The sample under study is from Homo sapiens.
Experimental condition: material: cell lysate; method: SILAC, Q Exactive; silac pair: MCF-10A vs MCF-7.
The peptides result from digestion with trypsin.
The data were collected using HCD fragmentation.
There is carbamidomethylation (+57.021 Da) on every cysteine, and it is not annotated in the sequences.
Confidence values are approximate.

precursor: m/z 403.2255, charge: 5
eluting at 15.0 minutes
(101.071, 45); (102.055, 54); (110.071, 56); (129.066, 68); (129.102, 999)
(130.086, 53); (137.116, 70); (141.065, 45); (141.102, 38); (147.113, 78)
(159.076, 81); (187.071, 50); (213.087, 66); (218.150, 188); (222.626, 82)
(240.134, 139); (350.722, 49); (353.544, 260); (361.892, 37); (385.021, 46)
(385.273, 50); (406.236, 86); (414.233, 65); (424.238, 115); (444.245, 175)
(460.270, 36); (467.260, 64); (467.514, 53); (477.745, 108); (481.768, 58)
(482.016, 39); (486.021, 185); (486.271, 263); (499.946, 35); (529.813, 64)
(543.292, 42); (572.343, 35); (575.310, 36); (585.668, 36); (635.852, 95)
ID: AGEKVEKPDTKEKKPEAK
Conf.: firm
Alternative assignments: none close
Molecular formula: C87H150N24O30 | Precursor mass error: -1.9 ppm | Bond coverage: 9 of 17 | Source protein: Large ribosomal subunit protein eL6 (RPL6, Q02878) | Measured neutral mass: 2011.091 Da
Interpreted peaks:
a2	101.071
immonium E	102.055
b2	129.066
y1-H2O	129.102
y1-NH3	130.086
y1	147.113
y2	218.150
y4++	222.626
y6++	350.722
y9+++	353.544
y7-H2O++	406.236
GEKV internal	414.233
y11+++	424.238
y4	444.245
b5-H2O	467.260
b9++	477.745
y9++	529.813
y5	572.343
y15+++	585.668
y11++	635.852